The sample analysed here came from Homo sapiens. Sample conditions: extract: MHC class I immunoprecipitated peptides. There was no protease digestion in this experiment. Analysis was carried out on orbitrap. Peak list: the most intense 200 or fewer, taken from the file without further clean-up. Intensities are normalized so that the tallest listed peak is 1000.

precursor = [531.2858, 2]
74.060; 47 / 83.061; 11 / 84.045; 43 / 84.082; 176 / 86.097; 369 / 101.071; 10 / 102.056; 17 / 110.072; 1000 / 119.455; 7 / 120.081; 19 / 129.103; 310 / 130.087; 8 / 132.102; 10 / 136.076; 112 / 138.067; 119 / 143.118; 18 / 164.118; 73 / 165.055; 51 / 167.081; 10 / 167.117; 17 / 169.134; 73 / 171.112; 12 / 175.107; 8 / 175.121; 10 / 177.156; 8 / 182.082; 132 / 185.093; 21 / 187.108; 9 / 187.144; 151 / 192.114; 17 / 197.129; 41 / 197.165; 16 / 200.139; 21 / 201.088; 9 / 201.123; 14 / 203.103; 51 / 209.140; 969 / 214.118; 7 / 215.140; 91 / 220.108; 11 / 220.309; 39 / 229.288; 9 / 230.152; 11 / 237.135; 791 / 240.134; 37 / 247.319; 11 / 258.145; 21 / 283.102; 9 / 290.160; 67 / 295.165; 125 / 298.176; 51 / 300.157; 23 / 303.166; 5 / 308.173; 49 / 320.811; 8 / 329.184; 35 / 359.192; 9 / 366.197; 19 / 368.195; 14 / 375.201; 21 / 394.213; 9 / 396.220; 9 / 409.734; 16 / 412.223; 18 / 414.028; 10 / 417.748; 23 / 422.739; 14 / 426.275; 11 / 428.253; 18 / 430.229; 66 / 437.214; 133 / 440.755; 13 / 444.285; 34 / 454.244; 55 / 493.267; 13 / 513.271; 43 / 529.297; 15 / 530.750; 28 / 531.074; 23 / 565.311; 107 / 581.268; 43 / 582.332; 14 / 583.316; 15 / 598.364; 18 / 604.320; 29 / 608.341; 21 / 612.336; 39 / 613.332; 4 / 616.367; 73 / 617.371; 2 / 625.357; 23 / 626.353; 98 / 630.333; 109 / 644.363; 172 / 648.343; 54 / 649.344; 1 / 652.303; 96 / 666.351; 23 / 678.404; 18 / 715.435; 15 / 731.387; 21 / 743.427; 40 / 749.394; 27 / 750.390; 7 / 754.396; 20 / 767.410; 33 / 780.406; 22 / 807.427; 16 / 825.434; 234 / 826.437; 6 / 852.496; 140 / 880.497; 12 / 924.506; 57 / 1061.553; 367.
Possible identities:
1) HVAEKTTLY	confident, 99%
Mods: none
Molecular formula: C48H76N12O15
Theoretical neutral mass: 1060.5553 Da
Precursor mass error: +1.6 ppm
Matched intensity: 70%
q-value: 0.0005
From protein: WD repeat-containing protein 62 (WDR62, O43379)
Protein positions: 624-632
Species: Homo sapiens
Measured neutral mass: 1060.557 Da
Residues whose order the peaks leave open: none
Matched peaks:
y1	182.082
y2	295.165
y3	396.220
y5	625.357
y6	754.396
y7	825.434
y8	924.506
b2	237.135
b3	308.173
b4	437.214
b5	565.311
b6	666.351
b7	767.410
b8	880.497
b8++	440.755
y5-NH3	608.341
y7-H2O	807.427
y8-NH3++	454.244
b3-H2O	290.160
b6-H2O	648.343
b7-H2O	749.394
b7-H2O++	375.201
a2	209.140
a8	852.496
int. VA-CO	143.118
int. VA	171.112
int. TT-CO	175.107
int. TT-H2O	185.093
int. TL-CO	187.144
int. TL-H2O	197.129
int. AE	201.088
int. TT	203.103
int. TL	215.140
int. KT	230.152
int. EK-H2O	240.134
int. EK	258.145
int. VAE	300.157
int. AEK	329.184
int. EKT	359.192
int. VAEK	428.253
int. AEKT	430.229
int. KTTL	444.285
imm. T	74.060
imm. E-H2O	84.045
imm. K-NH3	84.082
imm. L/I	86.097
imm. E	102.056
imm. H	110.072
imm. Y	136.076
b6-H2O M+1	649.344
y7 M+1	826.437